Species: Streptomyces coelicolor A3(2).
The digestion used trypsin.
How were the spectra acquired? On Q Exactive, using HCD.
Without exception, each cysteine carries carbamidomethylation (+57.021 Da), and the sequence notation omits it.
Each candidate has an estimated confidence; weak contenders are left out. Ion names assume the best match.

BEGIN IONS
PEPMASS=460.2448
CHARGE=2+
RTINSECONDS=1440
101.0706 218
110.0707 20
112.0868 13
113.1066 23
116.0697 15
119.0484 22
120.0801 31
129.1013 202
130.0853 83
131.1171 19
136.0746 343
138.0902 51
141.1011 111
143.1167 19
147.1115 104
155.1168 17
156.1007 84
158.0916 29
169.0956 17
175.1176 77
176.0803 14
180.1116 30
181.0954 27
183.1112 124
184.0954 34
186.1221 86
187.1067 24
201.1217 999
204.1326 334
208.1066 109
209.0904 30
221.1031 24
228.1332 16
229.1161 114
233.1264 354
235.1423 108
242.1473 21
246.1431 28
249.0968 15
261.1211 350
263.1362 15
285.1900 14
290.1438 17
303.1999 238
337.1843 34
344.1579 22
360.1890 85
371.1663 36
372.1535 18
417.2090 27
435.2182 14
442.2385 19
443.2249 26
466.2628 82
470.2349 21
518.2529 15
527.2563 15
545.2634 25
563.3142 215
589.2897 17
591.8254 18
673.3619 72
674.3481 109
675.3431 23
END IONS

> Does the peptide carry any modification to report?
Negative.

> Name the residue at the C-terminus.
Lysine (K)

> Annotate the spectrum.
m/z 101.0706: imm Q
m/z 129.1013: y(1)-H2O
m/z 130.0853: y(1)-NH3
m/z 136.0746: imm Y
m/z 147.1115: y(1)
m/z 186.1221: y(2)-H2O
m/z 187.1067: y(2)-NH3
m/z 201.1217: a(2)
m/z 204.1326: y(2)
m/z 229.1161: b(2)
m/z 233.1264: internal PY-CO
m/z 235.1423: internal YV-CO
m/z 242.1473: internal LQ
m/z 261.1211: internal PY
m/z 263.1362: internal YV
m/z 285.1900: y(3)-H2O
m/z 303.1999: y(3)
m/z 360.1890: internal PYV
m/z 417.2090: internal PYVG
m/z 466.2628: y(4)
m/z 563.3142: y(5)
m/z 674.3481: y(6)-NH3

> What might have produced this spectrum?
DLQPYVGK
Assignment confidence: secure, 99%
Also possible: none in contention

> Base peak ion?
m/z: 201.1217 | Ion: a(2) | Description: the first 2 residues (DL), charge 1+, minus CO

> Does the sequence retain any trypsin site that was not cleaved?
Missed sites: 0.

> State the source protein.
Small ribosomal subunit protein bS1 (rpsA, Q9S2K5), residues 163 to 170.